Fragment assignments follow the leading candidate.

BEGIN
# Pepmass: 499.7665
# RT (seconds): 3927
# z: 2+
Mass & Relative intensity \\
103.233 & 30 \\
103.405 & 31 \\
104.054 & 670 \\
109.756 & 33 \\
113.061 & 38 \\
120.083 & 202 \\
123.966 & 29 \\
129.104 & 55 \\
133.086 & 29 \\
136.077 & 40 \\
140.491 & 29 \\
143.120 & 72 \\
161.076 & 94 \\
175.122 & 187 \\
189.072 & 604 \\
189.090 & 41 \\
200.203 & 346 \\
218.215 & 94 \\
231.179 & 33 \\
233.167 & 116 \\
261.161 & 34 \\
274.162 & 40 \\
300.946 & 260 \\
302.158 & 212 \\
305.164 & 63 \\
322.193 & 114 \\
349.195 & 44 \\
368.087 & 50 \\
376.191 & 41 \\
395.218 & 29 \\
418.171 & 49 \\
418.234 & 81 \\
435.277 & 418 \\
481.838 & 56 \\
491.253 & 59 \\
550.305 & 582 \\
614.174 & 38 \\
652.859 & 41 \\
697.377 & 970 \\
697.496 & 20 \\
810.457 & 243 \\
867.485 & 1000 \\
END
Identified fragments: 104.054 [immonium M]; 120.083 [immonium F]; 161.076 [a2]; 175.122 [y1]; 189.072 [b2]; 233.167 [int(LF-CO)]; 261.161 [int(LF)]; 274.162 [a3]; 302.158 [b3]; 305.164 [y2-NH3]; 322.193 [y2]; 349.195 [y5++]; 376.191 [int(LFD)]; 435.277 [y3]; 491.253 [precursor-NH3++]; 550.305 [y4]; 697.377 [y5]; 810.457 [y6]; 867.485 [y7]
Assignment: MGLFDIFR (0.99)
Modifications: none | Formula: C47H71N11O11S | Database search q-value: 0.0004 | Precursor neutral mass: 997.518 Da | Order not shown by the fragments: none

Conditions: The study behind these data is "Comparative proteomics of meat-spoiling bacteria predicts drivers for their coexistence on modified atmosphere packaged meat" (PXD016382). Conditions of this sample: material: bacterial cells; medium: meat simulation medium; time: exponential growth phase. The digest was prepared with trypsin. Spectra were recorded on Q Exactive HF-X using HCD fragmentation.